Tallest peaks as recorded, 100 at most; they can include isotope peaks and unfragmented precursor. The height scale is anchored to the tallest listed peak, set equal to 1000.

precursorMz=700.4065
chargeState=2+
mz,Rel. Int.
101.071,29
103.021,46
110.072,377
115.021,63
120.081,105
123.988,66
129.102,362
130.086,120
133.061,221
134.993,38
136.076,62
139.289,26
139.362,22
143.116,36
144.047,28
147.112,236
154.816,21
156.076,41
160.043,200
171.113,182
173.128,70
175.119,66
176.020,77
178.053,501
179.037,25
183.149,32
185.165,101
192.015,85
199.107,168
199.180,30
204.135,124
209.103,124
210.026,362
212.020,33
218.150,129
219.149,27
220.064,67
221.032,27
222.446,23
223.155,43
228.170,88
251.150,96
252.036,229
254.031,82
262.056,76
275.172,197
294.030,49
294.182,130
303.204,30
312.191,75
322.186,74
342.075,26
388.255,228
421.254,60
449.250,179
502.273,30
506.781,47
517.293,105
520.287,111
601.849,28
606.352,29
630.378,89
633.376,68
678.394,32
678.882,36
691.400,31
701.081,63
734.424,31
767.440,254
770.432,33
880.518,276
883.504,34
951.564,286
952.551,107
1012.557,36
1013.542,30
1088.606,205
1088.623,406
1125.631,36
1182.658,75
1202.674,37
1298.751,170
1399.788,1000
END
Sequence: TPLHALHLELGAK
ID confidence: 99%
Modifications: none; Chemical formula: C64H106N18O17; Theoretical neutral mass: 1398.7983 Da; Matched intensity: 50%; Observed mass: 1398.798 Da; Order not fixed by the main ion series: none
Peak annotations: 147.11 y1 | 218.15 y2 | 275.17 y3 | 388.26 y4 | 517.29 y5 | 630.38 y6 | 767.44 y7 | 880.52 y8 | 951.56 y9 | 1088.62 y10 | 1298.75 y12 | 199.11 b2 | 312.19 b3 | 449.25 b4 | 520.29 b5 | 633.38 b6 | 770.43 b7 | 883.50 b8 | 1012.56 b9 | 506.78 b9^2+ | 1125.63 b10 | 1182.66 b11 | 129.10 y1-18 | 130.09 y1-17 | 294.18 b3-18 | 502.27 b5-18 | 171.11 a2 | 421.25 a4 | 691.40 prec-18^2+ | 209.10 internal-HA | 223.16 internal-LH-28 | 251.15 internal-LH | 322.19 internal-LHA | 110.07 imm(H)

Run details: Digestion enzyme: trypsin. The instrument used was Orbitrap Fusion. Processing: isotope clusters collapsed and converted to charge 1; other peaks left as measured.